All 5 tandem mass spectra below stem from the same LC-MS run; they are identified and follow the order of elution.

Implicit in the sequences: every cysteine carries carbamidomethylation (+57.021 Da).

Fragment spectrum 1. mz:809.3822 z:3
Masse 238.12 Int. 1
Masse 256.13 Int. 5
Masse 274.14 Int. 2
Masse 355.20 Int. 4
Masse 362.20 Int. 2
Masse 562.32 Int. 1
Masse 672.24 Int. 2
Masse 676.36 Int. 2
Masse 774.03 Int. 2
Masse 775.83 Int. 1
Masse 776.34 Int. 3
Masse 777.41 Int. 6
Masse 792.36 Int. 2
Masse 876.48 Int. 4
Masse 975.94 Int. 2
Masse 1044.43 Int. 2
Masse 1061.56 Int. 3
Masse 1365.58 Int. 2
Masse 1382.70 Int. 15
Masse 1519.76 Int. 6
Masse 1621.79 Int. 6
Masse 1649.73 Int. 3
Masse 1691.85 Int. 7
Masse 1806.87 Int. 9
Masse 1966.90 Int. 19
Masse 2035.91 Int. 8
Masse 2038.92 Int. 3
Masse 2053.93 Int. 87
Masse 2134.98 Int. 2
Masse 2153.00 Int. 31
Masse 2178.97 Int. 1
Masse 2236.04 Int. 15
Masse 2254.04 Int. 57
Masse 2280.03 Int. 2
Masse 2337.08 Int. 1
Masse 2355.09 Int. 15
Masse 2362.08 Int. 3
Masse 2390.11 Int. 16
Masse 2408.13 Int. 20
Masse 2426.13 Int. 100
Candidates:
1) ATTVSCDATHPSHNAVTNSLNTK: 99%
Explained intensity: 87%
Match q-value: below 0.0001
Stretches of unproven order: A8-T9, P11-H13, N14-A15, S19-L20
Annotated peaks:
Masse 238.12 Int. 1 = n/a
Masse 256.13 Int. 5 = b(3)-H2O+
Masse 274.14 Int. 2 = b(3)+
Masse 355.20 Int. 4 = b(4)-H2O+
Masse 362.20 Int. 2 = y(3)+
Masse 562.32 Int. 1 = y(5)+
Masse 672.24 Int. 2 = n/a
Masse 676.36 Int. 2 = y(6)+
Masse 774.03 Int. 2 = n/a
Masse 775.83 Int. 1 = b(15)++
Masse 776.34 Int. 3 = n/a
Masse 777.41 Int. 6 = y(7)+
Masse 792.36 Int. 2 = n/a
Masse 876.48 Int. 4 = y(8)+
Masse 975.94 Int. 2 = n/a
Masse 1044.43 Int. 2 = b(10)+
Masse 1061.56 Int. 3 = y(10)+
Masse 1365.58 Int. 2 = b(13)+
Masse 1382.70 Int. 15 = y(13)+
Masse 1519.76 Int. 6 = y(14)+
Masse 1621.79 Int. 6 = n/a
Masse 1649.73 Int. 3 = b(16)+
Masse 1691.85 Int. 7 = y(16)+
Masse 1806.87 Int. 9 = y(17)+
Masse 1966.90 Int. 19 = y(18)+
Masse 2035.91 Int. 8 = y(19)-H2O+
Masse 2038.92 Int. 3 = n/a
Masse 2053.93 Int. 87 = y(19)+
Masse 2134.98 Int. 2 = y(20)-H2O+
Masse 2153.00 Int. 31 = y(20)+
Masse 2178.97 Int. 1 = b(21)+
Masse 2236.04 Int. 15 = y(21)-H2O+
Masse 2254.04 Int. 57 = y(21)+
Masse 2280.03 Int. 2 = b(22)+
Masse 2337.08 Int. 1 = y(22)-H2O+
Masse 2355.09 Int. 15 = y(22)+
Masse 2362.08 Int. 3 = n/a
Masse 2390.11 Int. 16 = n/a
Masse 2408.13 Int. 20 = n/a
Masse 2426.13 Int. 100 = precursor+

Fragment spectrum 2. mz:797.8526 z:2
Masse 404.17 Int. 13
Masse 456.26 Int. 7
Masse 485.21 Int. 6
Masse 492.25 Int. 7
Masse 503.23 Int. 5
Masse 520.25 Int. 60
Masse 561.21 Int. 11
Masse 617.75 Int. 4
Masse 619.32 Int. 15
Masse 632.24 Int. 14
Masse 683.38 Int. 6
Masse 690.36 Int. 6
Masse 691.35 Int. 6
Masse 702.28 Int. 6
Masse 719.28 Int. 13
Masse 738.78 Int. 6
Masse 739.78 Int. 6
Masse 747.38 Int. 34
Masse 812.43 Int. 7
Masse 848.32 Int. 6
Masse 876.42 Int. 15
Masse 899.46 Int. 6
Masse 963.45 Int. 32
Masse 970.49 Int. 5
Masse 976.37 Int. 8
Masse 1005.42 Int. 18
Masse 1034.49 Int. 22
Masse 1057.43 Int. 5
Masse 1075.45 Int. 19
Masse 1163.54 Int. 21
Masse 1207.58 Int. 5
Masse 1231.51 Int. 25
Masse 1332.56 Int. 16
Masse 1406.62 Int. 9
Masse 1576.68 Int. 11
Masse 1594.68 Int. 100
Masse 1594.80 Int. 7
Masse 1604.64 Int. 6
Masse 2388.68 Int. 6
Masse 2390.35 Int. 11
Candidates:
1) GMGWEASEGAVPM[Oxidation]TR: 99%
Explained intensity: 54%
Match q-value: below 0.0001
Stretches of unproven order: G1-M2, G3-W4, P12-R15
Annotated peaks:
Masse 404.17 Int. 13 = n/a
Masse 456.26 Int. 7 = y(4)-CH4SO+
Masse 485.21 Int. 6 = n/a
Masse 492.25 Int. 7 = n/a
Masse 503.23 Int. 5 = y(4)-NH3+
Masse 520.25 Int. 60 = y(4)+
Masse 561.21 Int. 11 = b(5)+
Masse 617.75 Int. 4 = n/a
Masse 619.32 Int. 15 = y(5)+
Masse 632.24 Int. 14 = b(6)+
Masse 683.38 Int. 6 = y(7)-CH4SO+
Masse 690.36 Int. 6 = y(6)+
Masse 691.35 Int. 6 = n/a
Masse 702.28 Int. 6 = n/a
Masse 719.28 Int. 13 = b(7)+
Masse 738.78 Int. 6 = n/a
Masse 739.78 Int. 6 = n/a
Masse 747.38 Int. 34 = y(7)+
Masse 812.43 Int. 7 = n/a
Masse 848.32 Int. 6 = b(8)+
Masse 876.42 Int. 15 = y(8)+
Masse 899.46 Int. 6 = y(9)-CH4SO+
Masse 963.45 Int. 32 = y(9)+
Masse 970.49 Int. 5 = y(10)-CH4SO+
Masse 976.37 Int. 8 = b(10)+
Masse 1005.42 Int. 18 = n/a
Masse 1034.49 Int. 22 = y(10)+
Masse 1057.43 Int. 5 = b(11)-H2O+
Masse 1075.45 Int. 19 = b(11)+
Masse 1163.54 Int. 21 = y(11)+
Masse 1207.58 Int. 5 = n/a
Masse 1231.51 Int. 25 = n/a
Masse 1332.56 Int. 16 = n/a
Masse 1406.62 Int. 9 = y(13)+
Masse 1576.68 Int. 11 = n/a
Masse 1594.68 Int. 100 = n/a
Masse 1594.80 Int. 7 = n/a
Masse 1604.64 Int. 6 = n/a
Masse 2388.68 Int. 6 = n/a
Masse 2390.35 Int. 11 = n/a

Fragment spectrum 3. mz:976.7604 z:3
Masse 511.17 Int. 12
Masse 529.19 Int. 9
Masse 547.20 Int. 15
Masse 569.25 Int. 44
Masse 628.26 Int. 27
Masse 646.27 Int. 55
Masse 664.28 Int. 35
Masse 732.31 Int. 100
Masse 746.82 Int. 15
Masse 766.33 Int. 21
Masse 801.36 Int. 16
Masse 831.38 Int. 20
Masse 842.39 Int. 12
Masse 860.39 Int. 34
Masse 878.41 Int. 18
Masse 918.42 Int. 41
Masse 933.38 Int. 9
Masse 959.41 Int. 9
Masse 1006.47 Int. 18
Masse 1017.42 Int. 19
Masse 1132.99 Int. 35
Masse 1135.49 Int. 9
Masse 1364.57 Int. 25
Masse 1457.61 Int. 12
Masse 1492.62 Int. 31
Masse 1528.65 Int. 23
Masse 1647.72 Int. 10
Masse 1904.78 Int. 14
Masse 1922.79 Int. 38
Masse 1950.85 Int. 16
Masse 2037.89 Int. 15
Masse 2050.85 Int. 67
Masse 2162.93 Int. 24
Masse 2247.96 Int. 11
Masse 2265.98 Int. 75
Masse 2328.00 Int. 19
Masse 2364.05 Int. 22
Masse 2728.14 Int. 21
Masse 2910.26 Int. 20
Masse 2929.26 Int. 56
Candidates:
1) DSSSSTVTLQGQNMQTEDTSVYYCAR: 90%
Explained intensity: 63%
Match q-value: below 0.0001
From protein: Ig-like domain-containing protein (A0A8C1VIW2)
Stretches of unproven order: D1-T6, T8-L9, Q12-M14, T16-T19, Y23-R26
Annotated peaks:
Masse 511.17 Int. 12 = n/a
Masse 529.19 Int. 9 = n/a
Masse 547.20 Int. 15 = b(6)-H2O+
Masse 569.25 Int. 44 = y(4)+
Masse 628.26 Int. 27 = n/a
Masse 646.27 Int. 55 = b(7)-H2O+
Masse 664.28 Int. 35 = b(7)+
Masse 732.31 Int. 100 = y(5)+
Masse 746.82 Int. 15 = y(12)++
Masse 766.33 Int. 21 = n/a
Masse 801.36 Int. 16 = n/a
Masse 831.38 Int. 20 = y(6)+
Masse 842.39 Int. 12 = n/a
Masse 860.39 Int. 34 = b(9)-H2O+
Masse 878.41 Int. 18 = b(9)+
Masse 918.42 Int. 41 = y(7)+
Masse 933.38 Int. 9 = y(15)++
Masse 959.41 Int. 9 = n/a
Masse 1006.47 Int. 18 = b(10)+
Masse 1017.42 Int. 19 = y(17)-NH3++
Masse 1132.99 Int. 35 = y(19)++
Masse 1135.49 Int. 9 = n/a
Masse 1364.57 Int. 25 = y(11)+
Masse 1457.61 Int. 12 = n/a
Masse 1492.62 Int. 31 = y(12)+
Masse 1528.65 Int. 23 = n/a
Masse 1647.72 Int. 10 = b(16)-H2O+
Masse 1904.78 Int. 14 = y(16)-H2O+
Masse 1922.79 Int. 38 = y(16)+
Masse 1950.85 Int. 16 = n/a
Masse 2037.89 Int. 15 = n/a
Masse 2050.85 Int. 67 = y(17)+
Masse 2162.93 Int. 24 = n/a
Masse 2247.96 Int. 11 = y(19)-NH3+
Masse 2265.98 Int. 75 = n/a
Masse 2328.00 Int. 19 = n/a
Masse 2364.05 Int. 22 = y(20)+
Masse 2728.14 Int. 21 = n/a
Masse 2910.26 Int. 20 = n/a
Masse 2929.26 Int. 56 = n/a

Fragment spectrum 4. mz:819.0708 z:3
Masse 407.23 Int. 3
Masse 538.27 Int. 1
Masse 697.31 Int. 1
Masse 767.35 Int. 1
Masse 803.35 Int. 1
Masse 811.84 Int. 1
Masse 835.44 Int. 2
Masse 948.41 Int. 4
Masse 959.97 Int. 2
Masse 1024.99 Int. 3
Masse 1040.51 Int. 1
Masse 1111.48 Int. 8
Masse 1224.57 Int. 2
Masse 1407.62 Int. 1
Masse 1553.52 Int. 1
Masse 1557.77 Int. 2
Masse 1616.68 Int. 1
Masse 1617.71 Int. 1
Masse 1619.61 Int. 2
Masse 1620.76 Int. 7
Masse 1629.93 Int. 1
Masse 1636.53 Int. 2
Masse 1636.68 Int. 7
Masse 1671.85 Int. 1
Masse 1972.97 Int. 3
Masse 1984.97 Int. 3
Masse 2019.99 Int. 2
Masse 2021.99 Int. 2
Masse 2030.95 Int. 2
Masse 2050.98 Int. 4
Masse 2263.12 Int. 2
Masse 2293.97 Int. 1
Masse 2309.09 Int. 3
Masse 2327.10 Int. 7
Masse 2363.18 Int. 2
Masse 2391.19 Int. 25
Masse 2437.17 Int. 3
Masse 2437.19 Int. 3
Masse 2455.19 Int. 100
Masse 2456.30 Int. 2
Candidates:
1) KGGEESQM[Oxidation]YLIRPDPLSMPYK: 90%
Explained intensity: 60%
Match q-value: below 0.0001
Stretches of unproven order: G2-D14, P15-S17, P19-Y20
Annotated peaks:
Masse 407.23 Int. 3 = y(3)+
Masse 538.27 Int. 1 = y(4)+
Masse 697.31 Int. 1 = n/a
Masse 767.35 Int. 1 = n/a
Masse 803.35 Int. 1 = n/a
Masse 811.84 Int. 1 = n/a
Masse 835.44 Int. 2 = y(7)+
Masse 948.41 Int. 4 = n/a
Masse 959.97 Int. 2 = n/a
Masse 1024.99 Int. 3 = b(18)++
Masse 1040.51 Int. 1 = n/a
Masse 1111.48 Int. 8 = n/a
Masse 1224.57 Int. 2 = n/a
Masse 1407.62 Int. 1 = n/a
Masse 1553.52 Int. 1 = n/a
Masse 1557.77 Int. 2 = n/a
Masse 1616.68 Int. 1 = n/a
Masse 1617.71 Int. 1 = n/a
Masse 1619.61 Int. 2 = n/a
Masse 1620.76 Int. 7 = b(14)+
Masse 1629.93 Int. 1 = n/a
Masse 1636.53 Int. 2 = n/a
Masse 1636.68 Int. 7 = n/a
Masse 1671.85 Int. 1 = n/a
Masse 1972.97 Int. 3 = n/a
Masse 1984.97 Int. 3 = b(18)-CH4SO+
Masse 2019.99 Int. 2 = n/a
Masse 2021.99 Int. 2 = n/a
Masse 2030.95 Int. 2 = b(18)-H2O+
Masse 2050.98 Int. 4 = n/a
Masse 2263.12 Int. 2 = n/a
Masse 2293.97 Int. 1 = n/a
Masse 2309.09 Int. 3 = b(20)+
Masse 2327.10 Int. 7 = y(20)+
Masse 2363.18 Int. 2 = n/a
Masse 2391.19 Int. 25 = n/a
Masse 2437.17 Int. 3 = n/a
Masse 2437.19 Int. 3 = n/a
Masse 2455.19 Int. 100 = precursor+
Masse 2456.30 Int. 2 = n/a

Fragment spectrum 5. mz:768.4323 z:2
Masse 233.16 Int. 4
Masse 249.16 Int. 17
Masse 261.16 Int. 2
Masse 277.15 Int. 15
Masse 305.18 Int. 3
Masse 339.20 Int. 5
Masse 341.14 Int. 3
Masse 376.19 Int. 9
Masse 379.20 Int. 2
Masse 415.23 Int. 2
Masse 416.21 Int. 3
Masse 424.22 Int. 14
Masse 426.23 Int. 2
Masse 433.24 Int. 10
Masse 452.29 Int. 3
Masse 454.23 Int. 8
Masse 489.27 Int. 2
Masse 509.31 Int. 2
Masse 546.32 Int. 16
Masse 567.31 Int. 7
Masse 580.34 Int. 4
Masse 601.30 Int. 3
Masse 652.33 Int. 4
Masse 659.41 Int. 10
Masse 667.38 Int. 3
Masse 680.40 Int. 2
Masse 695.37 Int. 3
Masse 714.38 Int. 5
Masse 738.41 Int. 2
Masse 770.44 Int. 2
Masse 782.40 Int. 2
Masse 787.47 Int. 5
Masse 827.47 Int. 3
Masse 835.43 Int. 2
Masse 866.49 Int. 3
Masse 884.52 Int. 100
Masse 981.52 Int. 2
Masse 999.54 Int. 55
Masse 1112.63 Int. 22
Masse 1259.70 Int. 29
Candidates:
1) YIFIDPQIIQSAK: 99%
Explained intensity: 89%
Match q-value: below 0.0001
Stretches of unproven order: Y1-I2, S11-K13
Annotated peaks:
Masse 233.16 Int. 4 = IF-CO internal
Masse 249.16 Int. 17 = a(2)+
Masse 261.16 Int. 2 = IF internal
Masse 277.15 Int. 15 = b(2)+
Masse 305.18 Int. 3 = y(3)+
Masse 339.20 Int. 5 = PQI internal
Masse 341.14 Int. 3 = DPQ internal
Masse 376.19 Int. 9 = FID internal
Masse 379.20 Int. 2 = n/a
Masse 415.23 Int. 2 = y(4)-H2O+
Masse 416.21 Int. 3 = y(4)-NH3+
Masse 424.22 Int. 14 = b(3)+
Masse 426.23 Int. 2 = n/a
Masse 433.24 Int. 10 = y(4)+
Masse 452.29 Int. 3 = PQII internal
Masse 454.23 Int. 8 = IDPQ internal
Masse 489.27 Int. 2 = IFID internal
Masse 509.31 Int. 2 = n/a
Masse 546.32 Int. 16 = y(5)+
Masse 567.31 Int. 7 = n/a
Masse 580.34 Int. 4 = PQIIQ internal
Masse 601.30 Int. 3 = n/a
Masse 652.33 Int. 4 = b(5)+
Masse 659.41 Int. 10 = y(6)+
Masse 667.38 Int. 3 = PQIIQS internal
Masse 680.40 Int. 2 = n/a
Masse 695.37 Int. 3 = n/a
Masse 714.38 Int. 5 = n/a
Masse 738.41 Int. 2 = n/a
Masse 770.44 Int. 2 = y(7)-NH3+
Masse 782.40 Int. 2 = n/a
Masse 787.47 Int. 5 = y(7)+
Masse 827.47 Int. 3 = n/a
Masse 835.43 Int. 2 = n/a
Masse 866.49 Int. 3 = n/a
Masse 884.52 Int. 100 = y(8)+
Masse 981.52 Int. 2 = n/a
Masse 999.54 Int. 55 = y(9)+
Masse 1112.63 Int. 22 = y(10)+
Masse 1259.70 Int. 29 = y(11)+

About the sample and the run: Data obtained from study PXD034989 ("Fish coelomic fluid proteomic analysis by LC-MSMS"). Proteins were digested with trypsin. Note that the instrument was timsTOF Pro.